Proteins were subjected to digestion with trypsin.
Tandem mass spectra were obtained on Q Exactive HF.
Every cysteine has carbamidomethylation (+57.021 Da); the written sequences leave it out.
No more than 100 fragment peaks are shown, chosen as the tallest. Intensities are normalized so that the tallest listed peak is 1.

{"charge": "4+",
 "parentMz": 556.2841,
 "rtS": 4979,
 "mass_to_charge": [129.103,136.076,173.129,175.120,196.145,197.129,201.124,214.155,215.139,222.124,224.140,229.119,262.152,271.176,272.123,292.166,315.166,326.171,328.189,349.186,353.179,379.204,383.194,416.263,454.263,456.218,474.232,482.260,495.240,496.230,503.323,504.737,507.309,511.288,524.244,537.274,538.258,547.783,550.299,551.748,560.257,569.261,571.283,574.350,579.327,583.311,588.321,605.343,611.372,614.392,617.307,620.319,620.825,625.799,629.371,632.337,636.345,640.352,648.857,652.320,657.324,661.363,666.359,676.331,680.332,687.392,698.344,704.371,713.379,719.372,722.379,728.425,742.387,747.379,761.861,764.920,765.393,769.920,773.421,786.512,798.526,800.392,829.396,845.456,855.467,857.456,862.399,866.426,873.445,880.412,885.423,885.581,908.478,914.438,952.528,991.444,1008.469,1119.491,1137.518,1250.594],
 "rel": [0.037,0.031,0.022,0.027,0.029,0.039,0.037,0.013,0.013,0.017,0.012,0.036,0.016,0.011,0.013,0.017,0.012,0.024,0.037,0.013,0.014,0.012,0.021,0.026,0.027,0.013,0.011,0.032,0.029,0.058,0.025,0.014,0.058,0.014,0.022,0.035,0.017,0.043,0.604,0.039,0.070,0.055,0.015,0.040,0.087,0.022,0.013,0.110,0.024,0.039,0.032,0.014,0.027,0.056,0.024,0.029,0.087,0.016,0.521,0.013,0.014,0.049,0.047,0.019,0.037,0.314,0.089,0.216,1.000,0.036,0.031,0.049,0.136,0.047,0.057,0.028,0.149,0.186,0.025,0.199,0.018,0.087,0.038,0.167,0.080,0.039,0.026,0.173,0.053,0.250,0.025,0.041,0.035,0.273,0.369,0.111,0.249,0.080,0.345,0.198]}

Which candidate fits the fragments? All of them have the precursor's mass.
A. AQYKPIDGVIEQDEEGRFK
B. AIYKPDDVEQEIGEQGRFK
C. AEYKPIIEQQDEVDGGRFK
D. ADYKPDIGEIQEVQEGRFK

A, that is, AQYKPIDGVIEQDEEGRFK.

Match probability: 0.99
Labelled peaks: y4 507.309, y5 636.345, y6 765.393, y6(2+) 383.194, y7 880.412, y8 1008.469, y8(2+) 504.737, y9 1137.518, y9(2+) 569.261, y10 1250.594, y10(2+) 625.799, y15(2+) 866.426, b5 588.321, b8 873.445, y1-H2O 129.103, y6-H2O 747.379, y7-H2O 862.399, y8-NH3 991.444, y8-NH3(2+) 496.230, y9-H2O 1119.491, y9-H2O(2+) 560.257, b4-NH3 474.232, b5-NH3 571.283, internal DGV 272.123, internal PID 326.171, internal KPID 454.263, internal PIDGV 482.260, Y immonium 136.076
Likely co-fragmented peptide: QLESTRPLYYQLR (3+), giving y1 175.120, y3 416.263, y4 579.327, y5 742.387, y6 855.467, y7 952.528